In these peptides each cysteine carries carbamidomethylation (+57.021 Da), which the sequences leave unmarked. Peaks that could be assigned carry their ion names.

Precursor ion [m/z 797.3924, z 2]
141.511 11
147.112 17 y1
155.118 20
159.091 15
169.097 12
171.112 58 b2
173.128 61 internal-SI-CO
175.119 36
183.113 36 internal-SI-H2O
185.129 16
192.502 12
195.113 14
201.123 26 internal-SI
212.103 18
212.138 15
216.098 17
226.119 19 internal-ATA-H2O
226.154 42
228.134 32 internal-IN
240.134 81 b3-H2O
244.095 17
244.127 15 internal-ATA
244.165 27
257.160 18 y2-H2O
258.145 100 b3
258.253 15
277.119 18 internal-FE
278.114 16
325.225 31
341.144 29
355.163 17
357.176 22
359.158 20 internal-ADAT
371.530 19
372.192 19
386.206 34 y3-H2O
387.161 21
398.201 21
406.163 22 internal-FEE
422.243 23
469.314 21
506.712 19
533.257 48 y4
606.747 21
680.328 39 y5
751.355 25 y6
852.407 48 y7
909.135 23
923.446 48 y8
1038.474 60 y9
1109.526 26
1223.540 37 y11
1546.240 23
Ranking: {"LGSINADATAFEEQK": "almost certain"}
Modifications: none; Elemental formula: C68H108N18O26; Theoretical neutral mass: 1592.7682 Da; Precursor mass error: +1.3 ppm; Intensity explained: 57%; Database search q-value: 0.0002; Organism: Madurella mycetomatis; Precursor neutral mass: 1592.770 Da; Termini: one end was not made by the enzyme; Order not fixed by the main ion series: L1-G2, N5-A6, E12-Q14

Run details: Origin (species): Madurella mycetomatis. Sample conditions: strain: MM55; material: mycelia; treatment: iron limitation; time: 7 days; medium: iron-deplete yeast nitrogen base with glucose and glutamine, pH 6.5; extract: SDS lysate, FASP tryptic digest. Digestion of the proteins employed trypsin. Instrument = Q Exactive; fragmentation = HCD.